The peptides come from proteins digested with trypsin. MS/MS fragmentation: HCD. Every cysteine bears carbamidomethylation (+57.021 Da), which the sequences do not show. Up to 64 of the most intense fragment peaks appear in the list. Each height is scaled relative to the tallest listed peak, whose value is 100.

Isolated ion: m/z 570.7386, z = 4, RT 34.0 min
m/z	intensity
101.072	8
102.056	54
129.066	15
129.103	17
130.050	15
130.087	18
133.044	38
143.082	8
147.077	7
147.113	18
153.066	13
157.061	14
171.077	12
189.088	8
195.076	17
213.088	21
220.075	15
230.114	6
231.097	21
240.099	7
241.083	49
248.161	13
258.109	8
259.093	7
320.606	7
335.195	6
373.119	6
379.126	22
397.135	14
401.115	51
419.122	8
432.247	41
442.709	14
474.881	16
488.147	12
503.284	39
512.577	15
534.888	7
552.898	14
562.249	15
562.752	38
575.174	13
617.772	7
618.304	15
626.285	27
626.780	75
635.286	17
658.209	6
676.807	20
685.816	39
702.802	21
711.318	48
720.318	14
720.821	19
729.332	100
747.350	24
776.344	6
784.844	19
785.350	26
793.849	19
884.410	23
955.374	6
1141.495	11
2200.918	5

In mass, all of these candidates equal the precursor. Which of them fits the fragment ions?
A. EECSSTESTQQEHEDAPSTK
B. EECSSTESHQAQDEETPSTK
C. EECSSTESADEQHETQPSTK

The peptide is EECSSTESTQQEHEDAPSTK (A). Matched b and y ions stand at 16 for A, 9 for B and 9 for C.

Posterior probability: 0.99
Peak annotations: 147.113 = y1, 248.161 = y2, 335.195 = y3, 432.247 = y4, 503.284 = y5, 618.304 = y6, 747.350 = y7, 884.410 = y8, 442.709 = y8++, 1141.495 = y10, 635.286 = y11++, 685.816 = y12++, 729.332 = y13++, 793.849 = y14++, 259.093 = b2, 419.122 = b3, 129.103 = y1-H2O, 130.087 = y1-NH3, 562.249 = y10-H2O++, 562.752 = y10-NH3++, 626.285 = y11-H2O++, 626.780 = y11-NH3++, 676.807 = y12-H2O++, 720.318 = y13-H2O++, 720.821 = y13-NH3++, 784.844 = y14-H2O++, 785.350 = y14-NH3++, 241.083 = b2-H2O, 401.115 = b3-H2O, 488.147 = b4-H2O, 575.174 = b5-H2O, 102.056 = a1, 231.097 = a2, 171.077 = internal ST-H2O, 189.088 = internal ST, 230.114 = internal TQ, 240.099 = internal QE-H2O, 258.109 = internal QE, 101.072 = imm. Q, 133.044 = imm. C(cam)